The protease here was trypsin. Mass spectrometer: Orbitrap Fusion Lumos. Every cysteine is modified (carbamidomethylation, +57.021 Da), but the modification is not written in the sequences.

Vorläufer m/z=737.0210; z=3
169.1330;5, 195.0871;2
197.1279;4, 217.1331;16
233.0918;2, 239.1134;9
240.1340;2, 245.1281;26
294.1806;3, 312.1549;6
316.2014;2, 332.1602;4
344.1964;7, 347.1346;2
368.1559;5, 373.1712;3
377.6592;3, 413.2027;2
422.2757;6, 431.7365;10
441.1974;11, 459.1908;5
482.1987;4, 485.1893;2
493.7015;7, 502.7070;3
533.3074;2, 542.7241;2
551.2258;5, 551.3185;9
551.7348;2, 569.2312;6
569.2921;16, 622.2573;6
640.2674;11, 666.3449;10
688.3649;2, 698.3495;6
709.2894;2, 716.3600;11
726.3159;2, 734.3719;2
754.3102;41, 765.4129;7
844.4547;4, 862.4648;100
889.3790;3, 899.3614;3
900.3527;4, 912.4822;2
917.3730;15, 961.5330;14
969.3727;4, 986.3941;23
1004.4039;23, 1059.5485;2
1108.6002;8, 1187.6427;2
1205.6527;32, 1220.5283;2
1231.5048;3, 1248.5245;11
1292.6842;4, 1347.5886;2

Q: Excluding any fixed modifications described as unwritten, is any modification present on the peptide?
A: No, none.

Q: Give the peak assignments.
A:
169.1330: VP-28 internal
197.1279: VP internal
217.1331: PF-28 internal
233.0918: b4-17(2+)
239.1134: b2
245.1281: PF internal
294.1806: y2
312.1549: PVD internal
332.1602: SPF internal
344.1964: PFV internal
368.1559: b3
373.1712: DEK internal
377.6592: b7(2+)
422.2757: y3
431.7365: y7(2+)
441.1974: PVDE internal
459.1908: b8(2+)
482.1987: b4
493.7015: b9-18(2+)
502.7070: b9(2+)
533.3074: y4-18
542.7241: b10-17(2+)
551.3185: y4
569.2312: b5
569.2921: PVDEK internal
622.2573: b6-18
640.2674: b6
666.3449: y5
716.3600: PVDEKF internal
726.3159: a7
754.3102: b7
765.4129: y6
844.4547: y7-18
862.4648: y7
889.3790: a8
899.3614: b8-18
900.3527: b8-17
917.3730: b8
961.5330: y8
986.3941: b9-18
1004.4039: b9
1108.6002: y9
1187.6427: y10-18
1205.6527: y10
1220.5283: a11
1231.5048: b11-17
1248.5245: b11
1292.6842: y11
1347.5886: b12

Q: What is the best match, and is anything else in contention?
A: THENSANYSPFVPVDEKFK (prob. 0.99)

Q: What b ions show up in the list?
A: b2, b3, b4, b5, b6, b7, b8, b9, b11 and b12.

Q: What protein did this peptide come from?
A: Signal peptide peptidase A, SppA, 67K type (Fjoh_1718, A5FJ70), residues 432 to 450.

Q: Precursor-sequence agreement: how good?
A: The computed m/z is 737.0235; the error is therefore -3.4 ppm.

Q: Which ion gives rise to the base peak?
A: The signal at m/z 862.4648 corresponds to y7, namely the last 7 residues (PVDEKFK), charge 1+.